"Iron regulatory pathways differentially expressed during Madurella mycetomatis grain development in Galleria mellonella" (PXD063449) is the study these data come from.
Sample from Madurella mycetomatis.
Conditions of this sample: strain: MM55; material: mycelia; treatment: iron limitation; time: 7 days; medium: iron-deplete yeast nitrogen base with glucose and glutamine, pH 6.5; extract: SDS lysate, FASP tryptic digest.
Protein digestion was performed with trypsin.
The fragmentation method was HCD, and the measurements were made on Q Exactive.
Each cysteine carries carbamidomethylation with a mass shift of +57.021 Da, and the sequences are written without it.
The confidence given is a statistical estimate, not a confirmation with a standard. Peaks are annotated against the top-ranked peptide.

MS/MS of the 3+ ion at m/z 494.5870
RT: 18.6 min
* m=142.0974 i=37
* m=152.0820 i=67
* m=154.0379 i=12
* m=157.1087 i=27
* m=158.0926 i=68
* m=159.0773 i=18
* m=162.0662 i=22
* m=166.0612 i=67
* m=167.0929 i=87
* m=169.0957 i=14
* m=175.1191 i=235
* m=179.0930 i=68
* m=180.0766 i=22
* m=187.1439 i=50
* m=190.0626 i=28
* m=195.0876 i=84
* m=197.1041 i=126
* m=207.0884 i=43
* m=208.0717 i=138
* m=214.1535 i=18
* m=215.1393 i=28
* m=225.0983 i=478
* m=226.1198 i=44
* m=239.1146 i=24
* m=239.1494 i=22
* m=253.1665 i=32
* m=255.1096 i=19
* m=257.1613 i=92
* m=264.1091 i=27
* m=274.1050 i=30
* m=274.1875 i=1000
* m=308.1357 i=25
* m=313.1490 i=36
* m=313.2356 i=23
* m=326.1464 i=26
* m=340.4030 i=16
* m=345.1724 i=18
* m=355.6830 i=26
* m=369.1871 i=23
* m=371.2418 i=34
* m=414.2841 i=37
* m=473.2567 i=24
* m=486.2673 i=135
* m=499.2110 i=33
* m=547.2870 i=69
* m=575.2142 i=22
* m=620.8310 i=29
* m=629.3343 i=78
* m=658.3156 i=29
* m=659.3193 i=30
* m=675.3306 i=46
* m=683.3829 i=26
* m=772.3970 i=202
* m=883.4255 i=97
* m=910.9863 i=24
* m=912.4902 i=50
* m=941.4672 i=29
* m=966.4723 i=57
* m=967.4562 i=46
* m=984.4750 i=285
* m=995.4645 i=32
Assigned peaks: y1-H2O+ at 157.11 | y1-NH3+ at 158.09 | internal SA at 159.08 | y1+ at 175.12 | internal TL-CO at 187.14 | a2+ at 197.10 | b2-H2O+ at 207.09 | internal TL at 215.14 | b2+ at 225.10 | internal PQ at 226.12 | internal HT at 239.11 | y2-NH3+ at 257.16 | internal SAD at 274.11 | y2+ at 274.19 | b3-H2O+ at 308.14 | internal PQS at 313.15 | b3+ at 326.15 | b6++ at 355.68 | internal RDP at 369.19 | internal TLR at 371.24 | internal TLRD at 486.27 | y5+ at 547.29 | y11++ at 629.33 | y6-NH3+ at 658.32 | y7+ at 772.40
Putative peptide: SHTLRDPQSADVR
Conf.: 99%
Formula: C60H100N22O22 | Calculated mass: 1480.7383 Da | Precursor mass error: +0.6 ppm | Intensity explained: 64% | Protein: Importin subunit beta-4 (MMYC01_200851, A0A175WGT3) | Protein positions: 167-179 | Species: Madurella mycetomatis | Observed mass: 1480.739 Da